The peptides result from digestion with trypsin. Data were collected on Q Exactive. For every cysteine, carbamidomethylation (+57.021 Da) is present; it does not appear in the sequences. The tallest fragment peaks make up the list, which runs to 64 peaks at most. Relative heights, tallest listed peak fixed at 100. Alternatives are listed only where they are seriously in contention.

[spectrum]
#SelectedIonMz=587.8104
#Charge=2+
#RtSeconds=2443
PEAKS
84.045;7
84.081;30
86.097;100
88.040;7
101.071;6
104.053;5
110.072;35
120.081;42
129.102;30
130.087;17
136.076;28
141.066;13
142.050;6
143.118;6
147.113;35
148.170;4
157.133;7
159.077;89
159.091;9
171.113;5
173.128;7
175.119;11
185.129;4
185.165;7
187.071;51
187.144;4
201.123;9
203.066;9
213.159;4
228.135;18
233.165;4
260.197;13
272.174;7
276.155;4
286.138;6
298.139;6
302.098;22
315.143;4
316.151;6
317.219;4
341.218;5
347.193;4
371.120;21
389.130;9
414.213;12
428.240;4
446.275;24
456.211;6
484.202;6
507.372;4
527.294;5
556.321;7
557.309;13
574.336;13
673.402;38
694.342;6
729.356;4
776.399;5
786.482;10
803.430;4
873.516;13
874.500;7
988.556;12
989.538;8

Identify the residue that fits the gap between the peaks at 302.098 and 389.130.
It works out to 87.032, which fits serine (S) (residue mass 87.032).

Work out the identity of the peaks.
147.113 is y1, 260.197 is y2, 446.275 is y3, 574.336 is y4, 673.402 is y5, 786.482 is y6, 873.516 is y7, 988.556 is y8, 187.071 is b2, 302.098 is b3, 389.130 is b4, 129.102 is y1-H2O, 130.087 is y1-NH3, 556.321 is y4-H2O, 557.309 is y4-NH3, 371.120 is b4-H2O, 484.202 is b5-H2O, 88.040 is a1, 159.077 is a2, 173.128 is internal-SI-CO, 185.165 is internal-IV-CO, 201.123 is internal-SI, 203.066 is internal-DS, 213.159 is internal-IV, 228.135 is internal-VQ, 298.139 is internal-DSI-H2O, 315.143 is internal-QW, 316.151 is internal-DSI, 341.218 is internal-IVQ, 414.213 is internal-VQW, 527.294 is internal-IVQW, 84.045 is immonium Q-NH3, 84.081 is immonium K-NH3, 86.097 is immonium L/I, 101.071 is immonium Q, 159.091 is immonium W

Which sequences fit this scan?
DADSIVQWLK 99%

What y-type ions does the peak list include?
y1, y2, y3, y4, y5, y6, y7 and y8.

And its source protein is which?
Protein disulfide-isomerase (M513_06612, A0A085N2H7), residues 118 to 127.